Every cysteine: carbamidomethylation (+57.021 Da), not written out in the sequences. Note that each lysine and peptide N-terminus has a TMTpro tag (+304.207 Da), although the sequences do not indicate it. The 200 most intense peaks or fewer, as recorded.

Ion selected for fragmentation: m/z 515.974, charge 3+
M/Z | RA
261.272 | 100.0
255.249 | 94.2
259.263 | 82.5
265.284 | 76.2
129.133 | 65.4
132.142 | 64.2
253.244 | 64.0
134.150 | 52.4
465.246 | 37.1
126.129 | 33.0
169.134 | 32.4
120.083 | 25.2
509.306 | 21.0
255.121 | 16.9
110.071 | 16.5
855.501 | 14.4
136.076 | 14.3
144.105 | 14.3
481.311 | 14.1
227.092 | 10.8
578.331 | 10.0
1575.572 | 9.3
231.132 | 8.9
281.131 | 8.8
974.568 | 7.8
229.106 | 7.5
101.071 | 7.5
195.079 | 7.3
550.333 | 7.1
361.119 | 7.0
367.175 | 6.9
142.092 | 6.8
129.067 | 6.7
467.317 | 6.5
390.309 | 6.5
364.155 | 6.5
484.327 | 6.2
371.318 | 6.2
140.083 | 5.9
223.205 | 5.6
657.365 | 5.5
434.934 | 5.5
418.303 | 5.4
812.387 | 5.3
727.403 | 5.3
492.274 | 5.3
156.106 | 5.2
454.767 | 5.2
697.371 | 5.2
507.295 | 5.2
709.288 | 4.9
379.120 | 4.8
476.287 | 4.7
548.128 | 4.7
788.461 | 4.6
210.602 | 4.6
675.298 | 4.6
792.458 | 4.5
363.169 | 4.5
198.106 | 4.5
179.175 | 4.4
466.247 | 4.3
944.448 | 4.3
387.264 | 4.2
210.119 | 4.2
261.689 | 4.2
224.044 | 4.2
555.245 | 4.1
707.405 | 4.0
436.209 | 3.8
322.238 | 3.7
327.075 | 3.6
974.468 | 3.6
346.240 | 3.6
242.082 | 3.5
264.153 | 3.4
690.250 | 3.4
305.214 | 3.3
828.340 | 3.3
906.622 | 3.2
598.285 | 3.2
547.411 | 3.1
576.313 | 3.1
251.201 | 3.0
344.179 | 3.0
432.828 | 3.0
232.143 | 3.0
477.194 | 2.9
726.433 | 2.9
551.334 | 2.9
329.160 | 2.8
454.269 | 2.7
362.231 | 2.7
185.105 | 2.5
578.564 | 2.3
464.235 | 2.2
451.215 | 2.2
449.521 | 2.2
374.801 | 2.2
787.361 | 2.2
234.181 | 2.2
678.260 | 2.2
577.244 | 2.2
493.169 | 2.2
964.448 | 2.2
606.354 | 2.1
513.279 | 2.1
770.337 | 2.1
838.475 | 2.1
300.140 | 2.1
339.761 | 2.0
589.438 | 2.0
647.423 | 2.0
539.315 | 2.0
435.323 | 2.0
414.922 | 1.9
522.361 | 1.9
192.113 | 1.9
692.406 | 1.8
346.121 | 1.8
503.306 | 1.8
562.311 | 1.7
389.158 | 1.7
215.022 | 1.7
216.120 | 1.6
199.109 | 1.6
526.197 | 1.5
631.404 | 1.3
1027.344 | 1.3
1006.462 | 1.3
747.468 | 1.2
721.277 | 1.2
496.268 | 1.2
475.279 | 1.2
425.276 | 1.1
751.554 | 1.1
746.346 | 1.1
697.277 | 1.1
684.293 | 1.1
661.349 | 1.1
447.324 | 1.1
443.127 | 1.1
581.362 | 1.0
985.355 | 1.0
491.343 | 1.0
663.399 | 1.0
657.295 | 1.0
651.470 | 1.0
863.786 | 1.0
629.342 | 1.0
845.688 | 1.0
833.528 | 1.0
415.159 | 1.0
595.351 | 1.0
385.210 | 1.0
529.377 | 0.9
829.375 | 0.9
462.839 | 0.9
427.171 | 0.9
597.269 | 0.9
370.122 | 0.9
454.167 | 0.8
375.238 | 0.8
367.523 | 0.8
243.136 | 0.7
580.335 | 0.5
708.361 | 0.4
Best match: CLLEQFK
Confidence: 55%
Next best: CLIELEPVLR (confidence 5%)
Another sequence also explains some of the peaks.
Precursor neutral mass: 1544.900 Da
Peak assignments (first sequence):
reporter ion: 129.133
reporter ion: 132.142
reporter ion: 134.150
b1+: 465.246
reporter ion: 126.129
Imm-F: 120.083
y4+: 855.501
b2+: 578.331
Imm-Q: 101.071
a2+: 550.333
b1+ iso1: 466.247
tag ion: 305.214
y3+: 726.433
a2+ iso1: 551.334
y4-NH3+: 838.475
y2-NH3+: 581.362

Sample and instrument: The sample was obtained from Cricetulus griseus. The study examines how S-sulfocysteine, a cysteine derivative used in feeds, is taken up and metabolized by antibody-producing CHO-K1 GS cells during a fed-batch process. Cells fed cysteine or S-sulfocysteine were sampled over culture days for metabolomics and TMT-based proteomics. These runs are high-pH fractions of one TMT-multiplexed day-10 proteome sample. Recorded for this sample: run type: fraction series; strain: CHO-K1 GS; material: cells; extract: tryptic peptides, high pH reversed-phase fraction; fraction: fraction 3. Proteolysis: trypsin. Tandem mass spectra were obtained on timsTOF Pro.